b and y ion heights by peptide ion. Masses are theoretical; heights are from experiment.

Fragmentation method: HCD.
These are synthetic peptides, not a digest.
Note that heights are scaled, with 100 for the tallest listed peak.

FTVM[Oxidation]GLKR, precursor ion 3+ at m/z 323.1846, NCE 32
MZ=175.119, rel=38, assignment=y1+
MZ=237.163, rel=5, assignment=y4++
MZ=249.123, rel=4, assignment=b2+
MZ=303.214, rel=14, assignment=y2+
MZ=310.681, rel=36, assignment=y5++
MZ=360.215, rel=18, assignment=y6++
MZ=410.739, rel=7, assignment=y7++
MZ=416.298, rel=9, assignment=y3+
MZ=473.319, rel=100, assignment=y4+
MZ=620.355, rel=73, assignment=y5+
MZ=719.423, rel=4, assignment=y6+

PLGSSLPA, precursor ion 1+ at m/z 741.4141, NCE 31
MZ=187.108, rel=62, assignment=y2+
MZ=211.144, rel=48, assignment=b2+
MZ=268.166, rel=68, assignment=b3+
MZ=355.198, rel=81, assignment=b4+
MZ=442.230, rel=100, assignment=b5+
MZ=555.314, rel=83, assignment=b6+

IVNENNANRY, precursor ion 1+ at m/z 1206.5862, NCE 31
MZ=213.160, rel=5, assignment=b2+
MZ=327.203, rel=12, assignment=b3+
MZ=338.182, rel=12, assignment=y2+
MZ=452.225, rel=11, assignment=y3+
MZ=456.245, rel=11, assignment=b4+
MZ=523.262, rel=19, assignment=y4+
MZ=570.288, rel=9, assignment=b5+
MZ=637.305, rel=19, assignment=y5+
MZ=684.331, rel=13, assignment=b6+
MZ=751.348, rel=100, assignment=y6+
MZ=755.368, rel=20, assignment=b7+
MZ=869.411, rel=8, assignment=b8+
MZ=880.391, rel=11, assignment=y7+
MZ=994.434, rel=8, assignment=y8+
MZ=1025.512, rel=41, assignment=b9+
MZ=1093.502, rel=4, assignment=y9+

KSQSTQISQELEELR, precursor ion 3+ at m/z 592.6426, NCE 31
MZ=175.119, rel=19, assignment=y1+
MZ=216.134, rel=2, assignment=b2+
MZ=266.640, rel=1, assignment=b5++
MZ=288.203, rel=31, assignment=y2+
MZ=330.190, rel=6, assignment=y5++
MZ=330.669, rel=11, assignment=b6++
MZ=344.193, rel=8, assignment=b3+
MZ=387.211, rel=7, assignment=b7++
MZ=417.246, rel=34, assignment=y3+
MZ=430.727, rel=18, assignment=b8++
MZ=431.225, rel=12, assignment=b4+
MZ=458.740, rel=4, assignment=y7++
MZ=494.757, rel=4, assignment=b9++
MZ=502.256, rel=5, assignment=y8++
MZ=532.273, rel=18, assignment=b5+
MZ=546.288, rel=87, assignment=y4+
MZ=559.278, rel=12, assignment=b10++
MZ=659.372, rel=95, assignment=y5+
MZ=660.331, rel=100, assignment=b6+
MZ=773.415, rel=42, assignment=b7+
MZ=788.415, rel=82, assignment=y6+
MZ=860.447, rel=15, assignment=b8+
MZ=916.473, rel=47, assignment=y7+
MZ=988.506, rel=9, assignment=b9+
MZ=1003.505, rel=49, assignment=y8+
MZ=1116.589, rel=6, assignment=y9+
MZ=1117.548, rel=12, assignment=b10+

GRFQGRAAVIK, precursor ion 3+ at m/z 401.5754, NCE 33
MZ=147.113, rel=41, assignment=y1+
MZ=214.130, rel=6, assignment=b2+
MZ=260.197, rel=9, assignment=y2+
MZ=351.693, rel=15, assignment=b6++
MZ=387.212, rel=10, assignment=b7++
MZ=422.730, rel=90, assignment=b8++
MZ=472.265, rel=100, assignment=b9++
MZ=528.807, rel=17, assignment=b10++
MZ=546.278, rel=4, assignment=b5+
MZ=844.454, rel=5, assignment=b8+
MZ=943.522, rel=8, assignment=b9+

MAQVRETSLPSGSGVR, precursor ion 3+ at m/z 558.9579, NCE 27
MZ=175.119, rel=2, assignment=y1+
MZ=203.085, rel=4, assignment=b2+
MZ=330.177, rel=97, assignment=y7++
MZ=331.143, rel=2, assignment=b3+
MZ=331.209, rel=1, assignment=y3+
MZ=386.719, rel=4, assignment=y8++
MZ=408.705, rel=2, assignment=b7++
MZ=418.241, rel=2, assignment=y4+
MZ=430.212, rel=1, assignment=b4+
MZ=452.221, rel=5, assignment=b8++
MZ=475.262, rel=14, assignment=y5+
MZ=508.763, rel=1, assignment=b9++
MZ=562.294, rel=27, assignment=y6+
MZ=623.331, rel=3, assignment=y12++
MZ=659.347, rel=100, assignment=y7+
MZ=672.865, rel=6, assignment=y13++
MZ=715.356, rel=1, assignment=b6+
MZ=736.894, rel=17, assignment=y14++
MZ=772.413, rel=15, assignment=y15++
MZ=816.403, rel=2, assignment=b7+
MZ=859.463, rel=2, assignment=y9+
MZ=903.435, rel=25, assignment=b8+
MZ=1016.519, rel=42, assignment=b9+

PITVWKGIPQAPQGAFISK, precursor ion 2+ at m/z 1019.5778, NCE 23
MZ=725.434, rel=14, assignment=b6+
MZ=847.467, rel=29, assignment=y8+
MZ=895.540, rel=100, assignment=b8+
MZ=1143.616, rel=100, assignment=y11+
MZ=1313.721, rel=43, assignment=y13+